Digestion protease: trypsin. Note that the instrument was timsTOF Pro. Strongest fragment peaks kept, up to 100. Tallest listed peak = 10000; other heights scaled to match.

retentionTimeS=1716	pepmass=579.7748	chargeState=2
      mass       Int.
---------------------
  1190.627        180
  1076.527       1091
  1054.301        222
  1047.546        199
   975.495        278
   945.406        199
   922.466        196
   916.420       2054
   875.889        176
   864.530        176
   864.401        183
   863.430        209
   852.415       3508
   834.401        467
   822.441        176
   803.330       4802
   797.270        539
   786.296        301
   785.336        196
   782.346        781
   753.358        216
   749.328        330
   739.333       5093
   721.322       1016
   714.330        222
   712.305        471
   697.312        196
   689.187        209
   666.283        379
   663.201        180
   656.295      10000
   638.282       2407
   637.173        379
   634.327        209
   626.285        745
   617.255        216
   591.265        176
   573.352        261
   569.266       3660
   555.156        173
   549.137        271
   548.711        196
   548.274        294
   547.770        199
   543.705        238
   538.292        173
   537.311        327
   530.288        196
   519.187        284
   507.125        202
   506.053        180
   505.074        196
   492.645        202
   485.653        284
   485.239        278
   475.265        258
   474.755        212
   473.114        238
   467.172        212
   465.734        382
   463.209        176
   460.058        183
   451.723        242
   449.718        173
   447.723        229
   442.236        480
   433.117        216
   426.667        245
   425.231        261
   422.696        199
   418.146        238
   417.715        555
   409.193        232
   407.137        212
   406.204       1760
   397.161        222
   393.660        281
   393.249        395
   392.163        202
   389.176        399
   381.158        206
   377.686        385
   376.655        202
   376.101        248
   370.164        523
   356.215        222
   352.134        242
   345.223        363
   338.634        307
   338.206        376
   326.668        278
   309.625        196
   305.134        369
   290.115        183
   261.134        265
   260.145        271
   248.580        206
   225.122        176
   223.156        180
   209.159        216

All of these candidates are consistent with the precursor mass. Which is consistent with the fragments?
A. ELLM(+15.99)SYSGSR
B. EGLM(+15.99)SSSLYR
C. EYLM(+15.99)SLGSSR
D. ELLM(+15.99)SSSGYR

Which one? A, ELLM(+15.99)SYSGSR. Ion types: b and y; matched: 7 for A, 1 for B, 3 for C and 5 for D.

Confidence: 0.99
What each peak is: 225.122: b2-H2O | 338.206: b3-H2O | 356.215: b3 | 389.176: y4-NH3 | 393.660: y7-NH3^2 | 406.204: y4 | 485.239: b4-H2O | 569.266: y5 | 638.282: y6-H2O | 656.295: y6 | 739.333: y7-CH4SO | 753.358: b6 | 785.336: y7-H2O | 786.296: y7-NH3 | 803.330: y7 | 852.415: y8-CH4SO | 916.420: y8